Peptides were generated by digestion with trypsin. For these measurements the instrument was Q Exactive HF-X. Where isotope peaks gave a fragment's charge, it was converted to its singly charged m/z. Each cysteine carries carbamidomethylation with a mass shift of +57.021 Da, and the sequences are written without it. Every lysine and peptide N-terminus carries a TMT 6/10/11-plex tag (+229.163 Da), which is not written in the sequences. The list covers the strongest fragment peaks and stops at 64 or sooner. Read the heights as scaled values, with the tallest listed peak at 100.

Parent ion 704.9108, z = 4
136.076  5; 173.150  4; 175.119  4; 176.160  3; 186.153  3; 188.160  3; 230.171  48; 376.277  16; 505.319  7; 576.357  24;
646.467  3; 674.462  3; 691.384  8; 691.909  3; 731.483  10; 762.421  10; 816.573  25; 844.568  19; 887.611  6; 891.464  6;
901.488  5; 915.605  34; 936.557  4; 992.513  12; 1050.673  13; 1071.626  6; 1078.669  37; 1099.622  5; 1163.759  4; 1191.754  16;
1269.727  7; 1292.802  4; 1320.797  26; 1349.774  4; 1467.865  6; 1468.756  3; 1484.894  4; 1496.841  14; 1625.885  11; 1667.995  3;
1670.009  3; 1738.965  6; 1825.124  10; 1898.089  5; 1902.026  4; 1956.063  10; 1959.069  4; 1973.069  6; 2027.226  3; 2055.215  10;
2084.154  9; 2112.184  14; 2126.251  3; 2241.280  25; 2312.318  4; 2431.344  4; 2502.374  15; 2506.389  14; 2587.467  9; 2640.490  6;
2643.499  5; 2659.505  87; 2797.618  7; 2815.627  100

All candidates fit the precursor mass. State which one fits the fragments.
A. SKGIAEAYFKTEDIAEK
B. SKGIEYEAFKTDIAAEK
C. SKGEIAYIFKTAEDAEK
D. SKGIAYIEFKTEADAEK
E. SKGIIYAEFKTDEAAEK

D. Matches among the b and y ions: 11 for A, 9 for B, 16 for C, 26 for D and 18 for E.

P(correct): 99%
Fragment annotation:
- 136.076: imm(Y)
- 230.171: cleaved tag
- 376.277: y1+
- 505.319: y2+
- 576.357: y3+
- 646.467: a2+
- 674.462: b2+
- 691.384: y4+
- 731.483: b3+
- 762.421: y5+
- 816.573: a4+
- 844.568: b4+
- 887.611: a5+
- 891.464: y6+
- 915.605: b5+
- 992.513: y7+
- 1050.673: a6+
- 1078.669: b6+
- 1163.759: a7+
- 1191.754: b7+
- 1292.802: a8+
- 1320.797: b8+
- 1349.774: y8+
- 1467.865: b9+
- 1496.841: y9+
- 1625.885: y10+
- 1738.965: y11+
- 1825.124: b10+
- 1902.026: y12+
- 1973.069: y13+
- 2027.226: a12+
- 2055.215: b12+
- 2126.251: b13+
- 2241.280: b14+
- 2312.318: b15+